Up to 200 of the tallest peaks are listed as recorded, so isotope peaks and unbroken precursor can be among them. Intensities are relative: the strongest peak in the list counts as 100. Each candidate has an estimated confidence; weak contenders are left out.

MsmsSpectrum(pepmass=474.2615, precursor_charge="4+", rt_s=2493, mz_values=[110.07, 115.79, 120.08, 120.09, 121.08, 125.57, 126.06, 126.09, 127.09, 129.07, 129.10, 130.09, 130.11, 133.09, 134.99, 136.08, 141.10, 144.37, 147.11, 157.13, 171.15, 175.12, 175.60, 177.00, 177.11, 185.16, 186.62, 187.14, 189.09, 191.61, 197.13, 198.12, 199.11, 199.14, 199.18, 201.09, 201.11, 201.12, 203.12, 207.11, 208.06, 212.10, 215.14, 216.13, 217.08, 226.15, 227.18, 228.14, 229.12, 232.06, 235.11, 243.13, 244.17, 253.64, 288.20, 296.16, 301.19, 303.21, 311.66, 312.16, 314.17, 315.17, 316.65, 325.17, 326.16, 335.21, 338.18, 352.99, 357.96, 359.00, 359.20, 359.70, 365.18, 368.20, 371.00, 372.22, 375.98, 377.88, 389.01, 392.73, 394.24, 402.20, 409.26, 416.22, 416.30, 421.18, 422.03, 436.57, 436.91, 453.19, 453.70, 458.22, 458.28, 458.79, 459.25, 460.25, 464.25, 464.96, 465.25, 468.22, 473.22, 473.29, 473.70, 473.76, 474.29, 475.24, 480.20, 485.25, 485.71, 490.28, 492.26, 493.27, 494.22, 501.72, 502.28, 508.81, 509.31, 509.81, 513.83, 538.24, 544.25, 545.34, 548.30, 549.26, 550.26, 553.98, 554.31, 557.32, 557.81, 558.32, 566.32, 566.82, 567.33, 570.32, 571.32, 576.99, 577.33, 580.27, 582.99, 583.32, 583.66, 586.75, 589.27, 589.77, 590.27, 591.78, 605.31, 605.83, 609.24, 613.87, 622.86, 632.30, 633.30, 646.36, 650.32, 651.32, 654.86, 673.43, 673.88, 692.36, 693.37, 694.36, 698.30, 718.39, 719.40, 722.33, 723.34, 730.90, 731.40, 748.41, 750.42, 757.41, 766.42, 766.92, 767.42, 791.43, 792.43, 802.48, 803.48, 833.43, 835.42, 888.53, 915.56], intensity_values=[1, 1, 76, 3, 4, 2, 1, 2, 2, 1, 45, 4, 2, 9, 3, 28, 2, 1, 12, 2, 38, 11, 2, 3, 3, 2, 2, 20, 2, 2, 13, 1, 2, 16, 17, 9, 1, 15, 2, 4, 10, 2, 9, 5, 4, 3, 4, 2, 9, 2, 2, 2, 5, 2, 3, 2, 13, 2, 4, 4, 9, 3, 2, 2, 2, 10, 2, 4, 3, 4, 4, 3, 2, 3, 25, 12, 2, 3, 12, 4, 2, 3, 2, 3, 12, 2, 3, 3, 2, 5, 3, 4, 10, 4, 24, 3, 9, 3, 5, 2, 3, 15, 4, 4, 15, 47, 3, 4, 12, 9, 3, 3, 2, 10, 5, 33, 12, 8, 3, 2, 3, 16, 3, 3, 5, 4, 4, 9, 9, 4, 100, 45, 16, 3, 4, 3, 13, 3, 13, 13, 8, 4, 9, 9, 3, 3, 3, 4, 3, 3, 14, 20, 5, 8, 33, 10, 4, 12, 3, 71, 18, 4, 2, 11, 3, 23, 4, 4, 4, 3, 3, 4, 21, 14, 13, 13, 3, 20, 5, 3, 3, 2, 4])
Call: FSKADTIDTIEKEIRK - 99%
Modifications: none
Calculated monoisotopic mass: 1893.0207 Da
Precursor error: -2.0 ppm
Bond coverage: 15 of 15
Protein match: Ubiquitin carboxyl-terminal hydrolase 15 (USP15, Q9Y4E8)
Location: 152-167
Protein's organism: Homo sapiens
Measured neutral mass: 1893.017 Da
Peak assignments:
566.32 → y9++
120.08 → immonium F
566.82 → y9++ iso1
129.10 → y1-H2O+
650.32 → b6+
508.81 → y8++
766.42 → y13++
802.48 → y6+
632.30 → b6-H2O+
567.33 → y9++ iso2
545.34 → y4+
766.92 → y13++ iso1
622.86 → y10++
582.99 → y15+++
767.42 → y13++ iso2
583.32 → y15+++ iso1
509.31 → y8++ iso1
673.43 → y5+
147.11 → y1+
416.30 → y3+
458.28 → y7++
335.21 → a3+
651.32 → b6+ iso1
557.32 → y9-H2O++
557.81 → y9-H2O++ iso1
583.66 → y15+++ iso2
509.81 → y8++ iso2
803.48 → y6+ iso1
633.30 → b6-H2O+ iso1
130.09 → y1-NH3+
458.79 → y7++ iso1
558.32 → y9-H2O++ iso2
207.11 → a2+
757.41 → y13-H2O++
121.08 → immonium F iso1
915.56 → y7+
392.73 → y6-H2O++
553.98 → y14+++
730.90 → y12++
554.31 → y14+++ iso1
731.40 → y12++ iso1
315.17 → internal-KAD
613.87 → y10-H2O++
402.20 → internal-SKAD
549.26 → b5+
377.88 → y9+++
235.11 → b2+
303.21 → y2+
316.65 → b6-H2O++
130.11 → y1-H2O+ iso1

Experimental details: The sample originates from Homo sapiens. The protease used was trypsin. For these spectra the fragmentation method was HCD.